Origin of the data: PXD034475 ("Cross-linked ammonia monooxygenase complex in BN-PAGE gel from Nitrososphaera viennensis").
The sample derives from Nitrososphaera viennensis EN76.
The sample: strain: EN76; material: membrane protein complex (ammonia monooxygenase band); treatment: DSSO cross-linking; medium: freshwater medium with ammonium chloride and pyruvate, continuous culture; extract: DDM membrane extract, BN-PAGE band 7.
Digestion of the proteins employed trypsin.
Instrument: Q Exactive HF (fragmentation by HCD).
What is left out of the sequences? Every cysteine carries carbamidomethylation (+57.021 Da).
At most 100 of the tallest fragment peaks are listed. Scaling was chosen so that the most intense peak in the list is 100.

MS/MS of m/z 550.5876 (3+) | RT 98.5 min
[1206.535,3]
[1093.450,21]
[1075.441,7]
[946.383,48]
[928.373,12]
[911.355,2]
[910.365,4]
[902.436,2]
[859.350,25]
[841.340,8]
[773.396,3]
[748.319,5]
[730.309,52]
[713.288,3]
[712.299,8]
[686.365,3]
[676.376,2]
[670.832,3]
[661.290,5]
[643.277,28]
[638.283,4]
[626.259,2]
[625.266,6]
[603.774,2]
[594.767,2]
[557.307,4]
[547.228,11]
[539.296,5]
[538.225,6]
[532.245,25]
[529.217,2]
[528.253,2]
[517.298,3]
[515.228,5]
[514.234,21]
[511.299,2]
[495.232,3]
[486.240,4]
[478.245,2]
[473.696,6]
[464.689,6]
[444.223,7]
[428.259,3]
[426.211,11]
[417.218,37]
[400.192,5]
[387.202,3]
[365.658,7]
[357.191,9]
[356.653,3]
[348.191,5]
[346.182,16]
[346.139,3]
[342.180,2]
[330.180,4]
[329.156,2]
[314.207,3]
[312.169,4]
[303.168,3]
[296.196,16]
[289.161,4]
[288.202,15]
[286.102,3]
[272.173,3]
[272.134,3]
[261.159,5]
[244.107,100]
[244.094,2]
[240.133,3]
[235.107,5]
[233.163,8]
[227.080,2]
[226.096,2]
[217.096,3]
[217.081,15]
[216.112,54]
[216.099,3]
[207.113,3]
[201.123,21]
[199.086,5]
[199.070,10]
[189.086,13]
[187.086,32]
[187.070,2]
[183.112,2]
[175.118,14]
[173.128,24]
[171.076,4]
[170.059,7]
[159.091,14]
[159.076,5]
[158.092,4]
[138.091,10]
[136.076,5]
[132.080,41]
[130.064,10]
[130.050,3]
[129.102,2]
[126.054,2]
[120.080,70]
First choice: GWLSLFSESEN(-nh3)AGNR (75%); else none of these (25%)
Precursor neutral mass: 1648.741 Da
Ions assigned:
* 244.107 = b2
* 120.080 = imm. F
* 216.112 = a2
* 730.309 = y7
* 946.383 = y9
* 417.218 = y4
* 643.277 = y6
* 859.350 = y8
* 173.128 = int. LS-CO
* 514.234 = y5
* 201.123 = int. LS
* 1093.450 = y10
* 346.182 = y3
* 296.196 = int. LSL-H2O
* 217.081 = int. SE
* 175.118 = y1
* 159.091 = imm. W
* 189.086 = int. SE-CO
* 928.373 = y9-H2O
* 547.228 = y10++
* 426.211 = b4-H2O
* 199.070 = int. SE-H2O
* 357.191 = b3
* 233.163 = int. LF-CO
* 841.340 = y8-H2O
* 712.299 = y7-H2O
* 1075.441 = y10-H2O
* 365.658 = y7++
* 444.223 = b4
* 464.689 = y9-H2O++
* 625.266 = y6-H2O
* 473.696 = y9++
* 538.225 = y10-H2O++
* 235.107 = int. FS
* 261.159 = int. LF
* 539.296 = b5-H2O
* 348.191 = int. SLF
* 400.192 = y4-NH3
* 289.161 = y2
* 158.092 = y1-NH3
* 557.307 = b5
* 330.180 = int. SLF-H2O
* 638.283 = y12-H2O++
* 217.096 = int. FS-H2O
* 314.207 = int. LSL
* 1206.535 = y11
* 387.202 = int. WLS
* 773.396 = b7-H2O
* 713.288 = y7-NH3
* 272.134 = y2-NH3
* 356.653 = y7-H2O++
* 207.113 = int. FS-CO
* 686.365 = b6-H2O
* 183.112 = int. LS-H2O
* 603.774 = y11++
* 329.156 = y3-NH3
* 902.436 = b8-H2O
* 226.096 = b2-H2O
* 594.767 = y11-H2O++